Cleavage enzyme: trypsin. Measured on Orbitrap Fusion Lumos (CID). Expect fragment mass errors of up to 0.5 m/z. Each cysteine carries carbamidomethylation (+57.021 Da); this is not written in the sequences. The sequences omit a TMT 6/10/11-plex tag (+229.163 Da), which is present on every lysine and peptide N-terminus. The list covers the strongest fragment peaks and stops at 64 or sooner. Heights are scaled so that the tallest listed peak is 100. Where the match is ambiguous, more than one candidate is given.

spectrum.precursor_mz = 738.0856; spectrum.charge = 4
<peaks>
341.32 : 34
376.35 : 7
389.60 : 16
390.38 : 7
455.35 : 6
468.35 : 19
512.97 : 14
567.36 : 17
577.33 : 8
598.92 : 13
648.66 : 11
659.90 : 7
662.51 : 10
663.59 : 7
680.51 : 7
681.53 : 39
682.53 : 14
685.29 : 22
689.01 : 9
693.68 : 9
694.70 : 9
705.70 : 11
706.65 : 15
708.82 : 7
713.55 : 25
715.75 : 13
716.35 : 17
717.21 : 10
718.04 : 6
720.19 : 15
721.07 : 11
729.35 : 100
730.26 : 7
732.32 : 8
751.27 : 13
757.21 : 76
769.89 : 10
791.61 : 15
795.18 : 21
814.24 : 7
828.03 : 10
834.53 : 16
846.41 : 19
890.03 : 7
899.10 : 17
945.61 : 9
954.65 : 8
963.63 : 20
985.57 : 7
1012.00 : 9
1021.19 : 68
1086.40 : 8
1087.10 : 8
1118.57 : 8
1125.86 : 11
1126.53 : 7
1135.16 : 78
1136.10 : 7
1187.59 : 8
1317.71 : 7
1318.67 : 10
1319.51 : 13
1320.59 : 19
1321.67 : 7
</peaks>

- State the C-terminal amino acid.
  It is arginine (R).

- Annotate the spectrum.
  y6 at 732.32, y7 at 846.41, y8 at 945.61, y10^2 at 598.92, y11^2 at 648.66, y13^2 at 769.89, y14^2 at 834.53, y15^2 at 899.10, y16^2 at 963.63, y17^2 at 1021.19, y18^2 at 1086.40, y19^2 at 1135.16, y19^3 at 757.21, y20^3 at 795.18, b2 at 468.35, b3 at 567.36, b4 at 681.53, b4^2 at 341.32, b6^2 at 455.35, b7^2 at 512.97, b8^2 at 577.33, b10^2 at 706.65, b12^2 at 828.03, y15-H2O^2 at 890.03, y16-H2O^2 at 954.65, b4 13C at 682.53

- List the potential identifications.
  THVNPMDEEENEVNHVNGEQENR
ID confidence: 99%